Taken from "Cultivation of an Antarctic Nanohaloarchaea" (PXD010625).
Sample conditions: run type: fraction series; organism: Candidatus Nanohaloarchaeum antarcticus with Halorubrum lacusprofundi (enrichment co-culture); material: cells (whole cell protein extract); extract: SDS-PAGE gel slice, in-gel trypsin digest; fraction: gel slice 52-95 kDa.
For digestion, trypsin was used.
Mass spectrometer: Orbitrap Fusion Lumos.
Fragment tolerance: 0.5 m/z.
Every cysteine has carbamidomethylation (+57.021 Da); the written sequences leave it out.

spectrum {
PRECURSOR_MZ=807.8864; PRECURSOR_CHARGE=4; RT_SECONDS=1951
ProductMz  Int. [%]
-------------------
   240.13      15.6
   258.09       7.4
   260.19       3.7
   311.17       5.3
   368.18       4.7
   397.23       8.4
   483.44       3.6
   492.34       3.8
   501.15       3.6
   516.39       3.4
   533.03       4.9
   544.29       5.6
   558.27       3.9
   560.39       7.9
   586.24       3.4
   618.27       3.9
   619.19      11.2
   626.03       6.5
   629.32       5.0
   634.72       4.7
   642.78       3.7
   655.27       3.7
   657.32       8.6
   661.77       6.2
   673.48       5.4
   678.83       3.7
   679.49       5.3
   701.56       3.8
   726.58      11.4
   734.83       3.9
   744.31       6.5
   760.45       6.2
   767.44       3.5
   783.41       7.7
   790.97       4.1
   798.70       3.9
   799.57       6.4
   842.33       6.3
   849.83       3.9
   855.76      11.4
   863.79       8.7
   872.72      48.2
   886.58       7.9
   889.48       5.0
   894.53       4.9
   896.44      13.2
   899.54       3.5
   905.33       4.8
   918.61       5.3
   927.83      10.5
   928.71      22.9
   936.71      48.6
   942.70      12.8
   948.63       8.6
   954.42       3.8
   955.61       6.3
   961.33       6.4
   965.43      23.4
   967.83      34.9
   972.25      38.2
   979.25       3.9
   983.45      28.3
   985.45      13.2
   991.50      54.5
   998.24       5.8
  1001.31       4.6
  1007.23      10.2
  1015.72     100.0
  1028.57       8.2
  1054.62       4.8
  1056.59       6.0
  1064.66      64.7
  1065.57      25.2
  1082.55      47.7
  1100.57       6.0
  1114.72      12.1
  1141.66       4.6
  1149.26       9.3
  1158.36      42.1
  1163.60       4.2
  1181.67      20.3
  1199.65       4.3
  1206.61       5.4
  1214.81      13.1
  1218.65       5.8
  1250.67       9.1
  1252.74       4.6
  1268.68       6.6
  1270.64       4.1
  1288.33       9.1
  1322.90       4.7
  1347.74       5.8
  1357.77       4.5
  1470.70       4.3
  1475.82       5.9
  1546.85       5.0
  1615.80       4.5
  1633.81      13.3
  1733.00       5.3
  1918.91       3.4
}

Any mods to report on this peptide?
No, there is none to report.

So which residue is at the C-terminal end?
Residue: lysine (K).

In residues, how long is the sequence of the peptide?
It has 27 residues.

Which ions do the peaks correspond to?
1015.72,y16²⁺
1064.66,y17²⁺
991.50,y25³⁺
936.71,y14²⁺
872.72,y13²⁺
1082.55,b10-H2O
1158.36,y19²⁺
972.25,y15²⁺
967.83,y24³⁺
983.45,b9-H2O
1181.67,b11-H2O
240.13,b2-H2O
896.44,b8-H2O
1214.81,y20²⁺
942.70,y23-H2O³⁺
1114.72,y18²⁺
855.76,y21³⁺
726.58,y11²⁺ or b19³⁺
927.83,y14-H2O²⁺ or y14-NH3²⁺
1149.26,y19-H2O²⁺
863.79,y13-H2O²⁺ or y13-NH3²⁺
948.63,y23³⁺
397.23,y3
560.39,y4
258.09,b2
1268.68,b12-H2O
760.45,y6
1100.57,b10
673.48,y5
679.49,b13²⁺
311.17,b3-H2O
368.18,b4-H2O
1001.31,b9
1357.77,b13
1199.65,b11
260.19,y2

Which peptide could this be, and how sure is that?
EQAGYDHLSVVSAQEYENRYESIYHLK
Confidence: high, 99%

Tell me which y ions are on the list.
y2, y3, y4, y5, y6, y13, y14, y15, y16, y17, y18, y19, y20, y21, y23, y24 and y25.

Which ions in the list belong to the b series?
b2, b9, b10, b11 and b13.